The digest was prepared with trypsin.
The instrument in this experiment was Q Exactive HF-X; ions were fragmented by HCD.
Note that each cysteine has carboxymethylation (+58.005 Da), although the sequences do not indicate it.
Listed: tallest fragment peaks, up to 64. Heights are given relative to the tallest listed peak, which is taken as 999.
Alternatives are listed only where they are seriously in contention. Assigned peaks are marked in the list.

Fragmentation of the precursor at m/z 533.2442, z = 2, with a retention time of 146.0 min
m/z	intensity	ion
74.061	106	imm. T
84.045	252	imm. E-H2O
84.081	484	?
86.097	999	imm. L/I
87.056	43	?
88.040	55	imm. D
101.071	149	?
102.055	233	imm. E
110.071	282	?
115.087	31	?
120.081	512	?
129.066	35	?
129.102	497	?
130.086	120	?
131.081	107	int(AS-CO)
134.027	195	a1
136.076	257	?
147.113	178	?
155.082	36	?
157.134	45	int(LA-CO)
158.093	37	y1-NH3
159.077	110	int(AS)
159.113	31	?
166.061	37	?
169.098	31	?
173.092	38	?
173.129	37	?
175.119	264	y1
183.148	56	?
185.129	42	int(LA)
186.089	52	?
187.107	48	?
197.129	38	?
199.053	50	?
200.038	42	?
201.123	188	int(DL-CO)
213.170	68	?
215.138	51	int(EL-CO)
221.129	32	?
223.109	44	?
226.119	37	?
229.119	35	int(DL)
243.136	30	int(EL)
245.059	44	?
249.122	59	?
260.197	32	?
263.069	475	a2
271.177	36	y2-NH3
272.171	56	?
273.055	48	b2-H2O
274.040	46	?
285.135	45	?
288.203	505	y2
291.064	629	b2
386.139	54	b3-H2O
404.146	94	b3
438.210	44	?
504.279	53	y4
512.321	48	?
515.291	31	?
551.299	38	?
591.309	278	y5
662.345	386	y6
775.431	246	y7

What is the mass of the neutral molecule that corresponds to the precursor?
1064.474 Da, i.e. (m/z − 1.00728) × 2.

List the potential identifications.
CELASTDLR
Probability correct: 0.90

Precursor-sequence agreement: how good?
The m/z should be 533.2477 in theory, so the error is -6.5 ppm.

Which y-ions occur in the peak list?
y1, y2, y4, y5, y6 and y7.

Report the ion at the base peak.
m/z 86.097 is labelled imm. L/I, which refers to the immonium ion of leucine or isoleucine.